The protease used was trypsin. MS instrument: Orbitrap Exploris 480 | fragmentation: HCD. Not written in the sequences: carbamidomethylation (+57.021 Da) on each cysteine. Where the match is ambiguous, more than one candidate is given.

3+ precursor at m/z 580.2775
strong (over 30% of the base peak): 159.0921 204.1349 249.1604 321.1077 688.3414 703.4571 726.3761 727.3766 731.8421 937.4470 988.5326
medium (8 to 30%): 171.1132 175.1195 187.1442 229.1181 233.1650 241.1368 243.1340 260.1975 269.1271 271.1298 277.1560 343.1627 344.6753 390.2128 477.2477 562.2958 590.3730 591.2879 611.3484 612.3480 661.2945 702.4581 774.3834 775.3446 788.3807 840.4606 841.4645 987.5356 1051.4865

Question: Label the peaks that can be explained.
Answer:
159.0921,imm. W
204.1349,y2+
243.1340,int(LE)
249.1604,a2+
277.1560,b2+
344.6753,y6++
390.2128,y3+
477.2477,y4+
562.2958,b4+
591.2879,y5+
688.3414,y6+
731.8421,y12++
788.3807,y13++
937.4470,b7+
1051.4865,b8+

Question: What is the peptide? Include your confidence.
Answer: YLERPYDNPNSWGK (confidence 0.99)

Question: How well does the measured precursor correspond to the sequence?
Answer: The error is -0.2 ppm relative to the theoretical m/z of 580.2776.

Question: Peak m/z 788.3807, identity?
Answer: Identity of m/z 788.3807: y13++ - the last 13 residues (LERPYDNPNSWGK), charge 2+.

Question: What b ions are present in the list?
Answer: b2, b4, b7 and b8.